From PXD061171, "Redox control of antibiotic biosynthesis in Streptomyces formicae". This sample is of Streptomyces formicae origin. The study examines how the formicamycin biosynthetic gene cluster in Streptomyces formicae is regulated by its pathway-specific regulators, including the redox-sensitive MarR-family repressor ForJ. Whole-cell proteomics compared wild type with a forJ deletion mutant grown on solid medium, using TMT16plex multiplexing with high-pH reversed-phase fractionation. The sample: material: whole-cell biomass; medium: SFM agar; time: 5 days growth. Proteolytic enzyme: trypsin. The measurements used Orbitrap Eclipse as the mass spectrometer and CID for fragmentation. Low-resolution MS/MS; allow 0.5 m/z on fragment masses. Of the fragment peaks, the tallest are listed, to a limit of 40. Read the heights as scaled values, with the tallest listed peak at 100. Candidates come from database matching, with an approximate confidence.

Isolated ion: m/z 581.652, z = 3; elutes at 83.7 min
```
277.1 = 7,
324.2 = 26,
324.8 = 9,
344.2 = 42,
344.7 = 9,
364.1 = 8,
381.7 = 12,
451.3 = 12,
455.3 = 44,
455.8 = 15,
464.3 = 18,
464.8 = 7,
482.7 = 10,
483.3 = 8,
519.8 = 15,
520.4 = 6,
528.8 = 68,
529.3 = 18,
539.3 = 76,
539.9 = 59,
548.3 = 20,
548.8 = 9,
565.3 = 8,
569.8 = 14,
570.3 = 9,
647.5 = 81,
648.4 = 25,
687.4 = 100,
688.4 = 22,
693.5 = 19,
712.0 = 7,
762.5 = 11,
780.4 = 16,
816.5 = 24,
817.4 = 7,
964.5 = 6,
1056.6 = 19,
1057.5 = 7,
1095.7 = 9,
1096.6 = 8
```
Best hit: (+304.21)-FLQSFEPSSIQR
Est. probability: 85%
Not ruled out: something else (prob. 15%)
PTMs: a TMTpro tag on the N-terminus
Theoretical neutral mass: 1741.9324 Da
Bond coverage: 5 of 11
Precursor neutral mass: 1741.934 Da
Termini: one end was not made by the enzyme
Peak identities: 687.4 is y6, 344.2 is y6++, 816.5 is y7, 482.7 is y8++, 565.3 is b2, 693.5 is b3, 780.4 is b4, 464.3 is b5++, 1056.6 is b6, 528.8 is b6++, 762.5 is b4-H2O, 519.8 is b6-H2O++, 712.0 is b10-H2O++, 688.4 is y6 isotope, 817.4 is y7 isotope, 1057.5 is b6 isotope